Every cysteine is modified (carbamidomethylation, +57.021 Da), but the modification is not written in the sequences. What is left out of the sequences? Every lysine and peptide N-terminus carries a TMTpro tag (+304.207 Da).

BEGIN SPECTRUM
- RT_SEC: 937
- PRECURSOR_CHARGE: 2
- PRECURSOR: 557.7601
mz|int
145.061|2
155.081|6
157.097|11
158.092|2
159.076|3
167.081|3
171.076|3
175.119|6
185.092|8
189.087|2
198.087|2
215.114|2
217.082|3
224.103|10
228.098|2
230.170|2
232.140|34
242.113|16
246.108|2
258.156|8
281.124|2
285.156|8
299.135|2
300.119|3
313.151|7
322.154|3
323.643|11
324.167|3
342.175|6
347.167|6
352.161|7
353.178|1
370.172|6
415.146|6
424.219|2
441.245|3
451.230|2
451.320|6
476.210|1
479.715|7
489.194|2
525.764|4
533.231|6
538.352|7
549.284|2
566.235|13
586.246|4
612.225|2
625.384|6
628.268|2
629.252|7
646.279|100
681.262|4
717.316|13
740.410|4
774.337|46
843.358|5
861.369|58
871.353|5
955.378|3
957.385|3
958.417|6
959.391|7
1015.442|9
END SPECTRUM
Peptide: EN(+0.98)SSCGR
Estimated confidence: 0.65
Neutral mass: 1113.506 Da
Interpreted peaks: 175.119 y1; 232.140 y2; 566.235 y5; 681.262 y6; 549.284 b2; 158.092 y1-NH3; 215.114 y2-NH3

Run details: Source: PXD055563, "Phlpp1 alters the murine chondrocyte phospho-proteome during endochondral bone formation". Sample source (organism): Mus musculus. The sample: material: chondrocytes; extract: total protein (unenriched); fraction: 04. Protein cleavage by trypsin. The data come from Orbitrap Fusion Lumos.